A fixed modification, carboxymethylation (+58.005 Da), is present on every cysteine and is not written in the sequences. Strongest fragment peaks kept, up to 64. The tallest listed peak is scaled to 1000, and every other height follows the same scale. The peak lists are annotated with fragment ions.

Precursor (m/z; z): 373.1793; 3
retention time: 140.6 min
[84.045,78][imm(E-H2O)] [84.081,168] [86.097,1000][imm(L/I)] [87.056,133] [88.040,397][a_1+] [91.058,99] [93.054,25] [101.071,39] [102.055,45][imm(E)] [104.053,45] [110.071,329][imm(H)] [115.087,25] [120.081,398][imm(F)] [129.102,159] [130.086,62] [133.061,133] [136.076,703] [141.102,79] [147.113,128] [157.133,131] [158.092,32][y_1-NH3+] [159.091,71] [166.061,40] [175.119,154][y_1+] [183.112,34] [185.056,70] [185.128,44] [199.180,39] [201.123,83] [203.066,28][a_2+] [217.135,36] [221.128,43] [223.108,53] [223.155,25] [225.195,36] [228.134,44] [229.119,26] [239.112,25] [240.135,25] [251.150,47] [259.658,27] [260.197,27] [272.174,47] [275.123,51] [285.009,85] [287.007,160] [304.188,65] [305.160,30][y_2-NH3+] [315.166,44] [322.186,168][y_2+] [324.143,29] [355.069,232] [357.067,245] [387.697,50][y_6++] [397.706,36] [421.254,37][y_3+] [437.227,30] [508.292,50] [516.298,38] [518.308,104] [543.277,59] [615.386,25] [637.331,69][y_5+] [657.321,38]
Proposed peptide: DDLHESVFR 99%
Chemical formula: C48H72N14O17
Calculated monoisotopic mass: 1116.5200 Da
Share of listed intensity explained: 41%
Protein: Dystonin (DST, F6XJZ9)
Location: 770-778
Species: Callithrix jacchus
Observed mass: 1116.516 Da

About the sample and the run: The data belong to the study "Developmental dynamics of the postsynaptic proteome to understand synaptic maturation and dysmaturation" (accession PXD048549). The study covers Callithrix jacchus and Mus musculus. Conditions of this sample: health: normal; time: adult; extract: postsynaptic density fraction. Digestion enzyme: trypsin. Spectra from Q Exactive HF-X, fragmentation method HCD.